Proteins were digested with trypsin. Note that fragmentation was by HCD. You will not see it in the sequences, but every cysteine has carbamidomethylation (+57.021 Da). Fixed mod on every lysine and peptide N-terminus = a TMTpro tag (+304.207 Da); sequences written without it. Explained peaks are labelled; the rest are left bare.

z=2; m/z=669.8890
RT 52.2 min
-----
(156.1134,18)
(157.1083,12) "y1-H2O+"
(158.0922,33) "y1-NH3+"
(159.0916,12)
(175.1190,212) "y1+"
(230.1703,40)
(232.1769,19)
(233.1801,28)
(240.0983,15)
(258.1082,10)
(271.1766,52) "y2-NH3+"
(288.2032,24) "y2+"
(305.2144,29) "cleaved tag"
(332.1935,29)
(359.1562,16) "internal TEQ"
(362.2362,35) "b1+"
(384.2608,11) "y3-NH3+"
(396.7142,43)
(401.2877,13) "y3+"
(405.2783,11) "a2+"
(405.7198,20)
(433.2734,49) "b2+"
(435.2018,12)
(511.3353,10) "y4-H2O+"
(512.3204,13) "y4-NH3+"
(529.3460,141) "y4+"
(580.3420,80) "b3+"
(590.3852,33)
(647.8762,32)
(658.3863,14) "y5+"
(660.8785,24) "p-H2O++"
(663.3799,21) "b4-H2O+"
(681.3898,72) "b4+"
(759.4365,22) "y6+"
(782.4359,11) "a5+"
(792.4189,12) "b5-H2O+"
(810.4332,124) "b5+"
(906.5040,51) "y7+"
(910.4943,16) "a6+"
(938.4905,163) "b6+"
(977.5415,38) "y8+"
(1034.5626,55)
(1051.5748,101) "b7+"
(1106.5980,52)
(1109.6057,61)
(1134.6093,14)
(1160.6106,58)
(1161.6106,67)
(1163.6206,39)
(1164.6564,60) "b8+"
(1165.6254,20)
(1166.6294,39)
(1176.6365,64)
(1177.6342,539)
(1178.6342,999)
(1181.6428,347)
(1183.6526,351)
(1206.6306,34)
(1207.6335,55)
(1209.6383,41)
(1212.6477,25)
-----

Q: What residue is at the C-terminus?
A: Arginine (R)

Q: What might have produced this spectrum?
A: GAFTEQILR
P(correct): 99%
Alternative assignments: -

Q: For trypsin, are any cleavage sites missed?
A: Zero.

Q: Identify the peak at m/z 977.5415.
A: The ion observed at m/z 977.5415 is y8+. It represents the last 8 residues (AFTEQILR), charge 1+.

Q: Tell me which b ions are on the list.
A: b1, b2, b3, b4, b5, b6, b7 and b8.

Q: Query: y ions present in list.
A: y1, y2, y3, y4, y5, y6, y7 and y8.